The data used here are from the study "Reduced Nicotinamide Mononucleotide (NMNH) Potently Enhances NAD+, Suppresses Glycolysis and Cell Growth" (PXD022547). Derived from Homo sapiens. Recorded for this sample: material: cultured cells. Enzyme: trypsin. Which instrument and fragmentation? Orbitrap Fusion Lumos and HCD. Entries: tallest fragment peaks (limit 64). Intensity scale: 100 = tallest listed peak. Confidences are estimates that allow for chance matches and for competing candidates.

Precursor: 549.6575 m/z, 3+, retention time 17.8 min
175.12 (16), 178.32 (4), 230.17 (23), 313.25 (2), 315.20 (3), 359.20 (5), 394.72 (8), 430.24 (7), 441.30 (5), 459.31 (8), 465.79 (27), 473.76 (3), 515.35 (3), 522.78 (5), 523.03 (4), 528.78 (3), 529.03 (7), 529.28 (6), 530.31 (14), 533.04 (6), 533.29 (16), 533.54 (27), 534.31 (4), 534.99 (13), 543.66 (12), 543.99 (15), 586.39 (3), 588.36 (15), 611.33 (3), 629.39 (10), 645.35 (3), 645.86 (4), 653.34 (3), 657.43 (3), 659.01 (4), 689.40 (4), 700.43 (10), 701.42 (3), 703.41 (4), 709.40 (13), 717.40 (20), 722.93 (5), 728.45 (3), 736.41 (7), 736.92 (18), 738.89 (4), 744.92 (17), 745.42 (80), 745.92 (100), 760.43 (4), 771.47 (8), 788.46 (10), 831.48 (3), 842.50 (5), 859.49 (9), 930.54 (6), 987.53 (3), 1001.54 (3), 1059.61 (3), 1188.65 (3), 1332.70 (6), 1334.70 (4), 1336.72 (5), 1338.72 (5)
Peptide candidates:
#1 K(+229.16)TEEAAAANK(+229.16)R - fair
#2 (+229.16)-KTEEAAAANK(+229.16)R - speculative
These differ only in where the modification sits.
Precursor neutral mass: 1645.951 Da
Ion assignments (first sequence):
465.79	y7^2
230.17	intact tag
717.40	b4
736.92	b10^2
175.12	y1
588.36	b3
543.99	parent-NH3^3
530.31	y8^2
543.66	parent-H2O^3
629.39	y3-NH3
700.43	y4-NH3
459.31	b2
394.72	b5^2
771.47	y5-NH3
430.24	b6^2
359.20	b4^2
842.50	y6-NH3
441.30	b2-H2O
689.40	a4
645.86	y10^2 13C
515.35	y2-NH3
645.35	y10^2
315.20	y3-NH3^2
1188.65	y9
1059.61	y8
1001.54	b8